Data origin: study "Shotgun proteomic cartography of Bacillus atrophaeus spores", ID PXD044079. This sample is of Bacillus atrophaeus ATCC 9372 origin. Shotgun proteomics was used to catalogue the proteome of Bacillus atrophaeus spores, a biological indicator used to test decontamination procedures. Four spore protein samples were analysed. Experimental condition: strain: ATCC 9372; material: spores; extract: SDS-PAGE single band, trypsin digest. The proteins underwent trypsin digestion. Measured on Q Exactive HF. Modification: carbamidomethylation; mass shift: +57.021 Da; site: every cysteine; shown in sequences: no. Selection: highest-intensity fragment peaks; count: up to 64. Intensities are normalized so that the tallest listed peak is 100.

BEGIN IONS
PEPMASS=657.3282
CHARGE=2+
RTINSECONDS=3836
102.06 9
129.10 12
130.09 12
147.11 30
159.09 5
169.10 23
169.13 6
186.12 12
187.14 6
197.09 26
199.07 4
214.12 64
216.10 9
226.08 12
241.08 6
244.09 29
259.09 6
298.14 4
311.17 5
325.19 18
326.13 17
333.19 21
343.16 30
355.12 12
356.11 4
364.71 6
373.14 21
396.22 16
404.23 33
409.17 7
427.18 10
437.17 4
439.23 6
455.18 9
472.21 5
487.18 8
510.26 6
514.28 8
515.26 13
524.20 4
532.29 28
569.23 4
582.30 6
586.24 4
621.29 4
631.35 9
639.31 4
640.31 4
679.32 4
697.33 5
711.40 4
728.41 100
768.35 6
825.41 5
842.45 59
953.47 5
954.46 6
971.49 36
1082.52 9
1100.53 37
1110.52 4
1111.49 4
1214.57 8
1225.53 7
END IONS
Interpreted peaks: y1 (147.11); y2 (333.19); y3 (404.23); y4 (532.29); y5 (631.35); y6 (728.41); y6 2+ (364.71); y7 (842.45); y8 (971.49); y9 (1100.53); y10 (1214.57); b2 (214.12); b3 (343.16); b4 (472.21); b5 (586.24); y1-H2O (129.10); y1-NH3 (130.09); y4-H2O (514.28); y4-NH3 (515.26); y8-H2O (953.47); y8-NH3 (954.46); y9-H2O (1082.52); b2-NH3 (197.09); b3-NH3 (326.13); b4-NH3 (455.18); a2 (186.12); internal NE-CO (216.10); internal NE-H2O (226.08); internal EE-H2O (241.08); internal NE (244.09); internal EE (259.09); internal NPV (311.17); internal PVQ (325.19); internal NEE-H2O (355.12); internal NEE (373.14); internal PVQA (396.22); internal NPVQ (439.23); internal PVQAW (582.30); immonium E (102.06); immonium W (159.09)
Best match: VNEENPVQAWK
Posterior probability: 99%
Other candidates: none
Molecular formula: C58H88N16O19; Intensity explained: 85%; Cleavages seen: 10 of 10; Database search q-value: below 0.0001; Species: Bacillus atrophaeus; Observed mass: 1312.642 Da